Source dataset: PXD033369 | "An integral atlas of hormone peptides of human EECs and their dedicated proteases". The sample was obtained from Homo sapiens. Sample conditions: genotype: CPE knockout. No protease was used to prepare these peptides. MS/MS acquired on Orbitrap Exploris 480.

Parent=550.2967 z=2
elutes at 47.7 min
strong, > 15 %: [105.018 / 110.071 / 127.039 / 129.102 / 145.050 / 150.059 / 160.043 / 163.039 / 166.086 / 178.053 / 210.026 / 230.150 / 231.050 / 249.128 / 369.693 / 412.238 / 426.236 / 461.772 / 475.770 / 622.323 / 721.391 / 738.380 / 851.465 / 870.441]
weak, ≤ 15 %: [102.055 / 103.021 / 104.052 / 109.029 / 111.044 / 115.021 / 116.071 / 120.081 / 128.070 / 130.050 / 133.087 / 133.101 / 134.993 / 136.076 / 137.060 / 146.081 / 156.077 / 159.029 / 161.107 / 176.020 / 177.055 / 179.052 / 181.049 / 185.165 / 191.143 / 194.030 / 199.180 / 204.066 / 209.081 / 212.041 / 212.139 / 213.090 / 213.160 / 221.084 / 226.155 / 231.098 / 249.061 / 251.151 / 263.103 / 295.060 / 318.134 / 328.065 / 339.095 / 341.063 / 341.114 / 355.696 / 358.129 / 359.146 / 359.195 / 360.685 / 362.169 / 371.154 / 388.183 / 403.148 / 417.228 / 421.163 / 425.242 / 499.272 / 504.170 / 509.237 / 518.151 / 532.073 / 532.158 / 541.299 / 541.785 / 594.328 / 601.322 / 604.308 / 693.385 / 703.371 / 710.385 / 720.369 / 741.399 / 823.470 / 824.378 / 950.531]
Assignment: TKEELHLVM (almost certain)
Modifications: none | Intensity explained: 35% | Bond coverage: 6 of 8 | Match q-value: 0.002 | Observed mass: 1098.579 Da | Order not fixed by the main ion series: T1-K2, E4-L5
Explained peaks:
imm(E): 102.055
imm(M): 104.052
imm(H): 110.071
y1: 150.059
b2-H2O: 212.139
b2: 230.150
y2: 249.128
b3: 359.195
b6-H2O²⁺: 360.685
b6²⁺: 369.693
b7-H2O²⁺: 417.228
b7²⁺: 426.236
b8²⁺: 475.770
y4: 499.272
internal-EELH: 509.237
p-NH3²⁺: 541.785
b5: 601.322
a6: 710.385
b6-H2O: 720.369
b6: 738.380
y6: 741.399
a7: 823.470
b7: 851.465
y7: 870.441
b8: 950.531